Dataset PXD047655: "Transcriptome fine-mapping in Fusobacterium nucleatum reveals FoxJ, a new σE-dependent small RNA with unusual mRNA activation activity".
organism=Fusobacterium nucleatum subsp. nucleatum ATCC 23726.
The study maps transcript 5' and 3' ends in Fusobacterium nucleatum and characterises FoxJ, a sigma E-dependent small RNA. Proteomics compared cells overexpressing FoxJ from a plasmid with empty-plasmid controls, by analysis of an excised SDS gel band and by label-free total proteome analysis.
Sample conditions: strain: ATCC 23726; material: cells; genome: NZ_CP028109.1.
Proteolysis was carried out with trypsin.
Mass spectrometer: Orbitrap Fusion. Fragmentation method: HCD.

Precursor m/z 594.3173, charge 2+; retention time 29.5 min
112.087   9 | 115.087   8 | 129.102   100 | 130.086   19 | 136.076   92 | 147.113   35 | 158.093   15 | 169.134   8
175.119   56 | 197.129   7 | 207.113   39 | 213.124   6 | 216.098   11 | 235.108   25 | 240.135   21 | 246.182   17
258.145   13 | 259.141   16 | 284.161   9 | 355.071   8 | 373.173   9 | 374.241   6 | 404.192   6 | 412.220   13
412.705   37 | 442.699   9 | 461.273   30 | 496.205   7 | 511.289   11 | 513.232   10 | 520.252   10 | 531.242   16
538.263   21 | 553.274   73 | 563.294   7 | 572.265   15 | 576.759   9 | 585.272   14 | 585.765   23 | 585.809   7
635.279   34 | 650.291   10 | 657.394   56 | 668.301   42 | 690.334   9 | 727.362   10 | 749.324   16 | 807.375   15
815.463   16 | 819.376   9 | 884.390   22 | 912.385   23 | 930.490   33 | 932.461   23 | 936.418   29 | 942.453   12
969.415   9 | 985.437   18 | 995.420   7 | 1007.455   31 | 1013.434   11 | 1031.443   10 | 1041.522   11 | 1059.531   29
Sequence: KEDGTPVSQVK, 99%
Chemical formula: C50H86N14O19 | Calculated monoisotopic mass: 1186.6194 Da | Precursor error: +0.6 ppm | Matched intensity: 36% | Backbone bonds with an ion: 8 of 10 | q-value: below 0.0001 | Protein: DUF1456 domain-containing protein (HMPREF0397_0584, D5RBJ9) | Taxon: Fusobacterium nucleatum | Order not fixed by the main ion series: G4-T5, P6-V7
Fragment annotation: y1-H2O (129.10), y1-NH3 (130.09), y1 (147.11), b2-H2O (240.14), y2 (246.18), b2 (258.15), int(PVS) (284.16), b3 (373.17), y3 (374.24), int(PVSQ) (412.22), y4 (461.27), int(PVSQV) (511.29), b5-H2O (513.23), b5 (531.24), precursor-NH3(2+) (585.81), y6 (657.39), b7 (727.36), y8 (815.46), y9 (930.49), b9 (942.45), b10 (1041.52), y10 (1059.53)